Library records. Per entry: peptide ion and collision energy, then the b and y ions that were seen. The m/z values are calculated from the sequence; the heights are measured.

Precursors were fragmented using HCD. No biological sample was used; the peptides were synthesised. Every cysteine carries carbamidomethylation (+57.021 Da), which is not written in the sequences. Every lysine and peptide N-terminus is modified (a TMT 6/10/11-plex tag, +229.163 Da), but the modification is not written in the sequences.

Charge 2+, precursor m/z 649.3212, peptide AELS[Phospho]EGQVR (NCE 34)
175.119[100] "y1"
274.187[14] "y2"
301.207[31] "b1"
402.246[12] "y3"
430.250[35] "b2"
459.267[50] "y4"
543.334[14] "b3"
588.310[26] "y5"

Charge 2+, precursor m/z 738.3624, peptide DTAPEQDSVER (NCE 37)
175.119[64] "y1"
304.162[3] "y2"
345.197[46] "b1"
403.230[5] "y3"
446.245[39] "b2"
490.262[100] "y4"
517.282[89] "b3"
605.289[6] "y5"
614.335[4] "b4"
733.348[21] "y6"
743.377[34] "b5"
862.390[4] "y7"
871.436[11] "b6"
959.443[46] "y8"
986.463[44] "b7"
1030.480[18] "y9"
1073.495[15] "b8"
1131.528[45] "y10"
1172.563[6] "b9"
1301.606[15] "b10"

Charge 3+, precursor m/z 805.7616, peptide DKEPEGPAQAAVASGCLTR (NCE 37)
175.119[20] "y1"
276.167[5] "y2"
345.197[24] "b1"
351.731[8] "b2++"
389.251[4] "y3"
416.252[68] "b3++"
464.779[10] "b4++"
529.300[77] "b5++"
549.281[4] "y4"
557.811[73] "b6++"
606.337[32] "b7++"
641.856[57] "b8++"
693.335[28] "y6"
702.455[5] "b2"
705.885[100] "b9++"
741.404[61] "b10++"
764.372[56] "y7"
776.922[54] "b11++"
792.894[1] "y16++"
826.456[14] "b12++"
831.498[22] "b3"
861.975[6] "b13++"
863.440[36] "y8"
905.491[1] "b14++"
934.477[43] "y9"
1005.515[40] "y10"
1014.017[1] "b16++"
1036.044[6] "y18++"
1057.593[12] "b5"
1114.615[11] "b6"
1121.083[7] "b18++"
1133.573[14] "y11"
1204.610[8] "y12"
1282.704[3] "b8"
1301.663[8] "y13"
1358.685[12] "y14"
1584.780[6] "y16"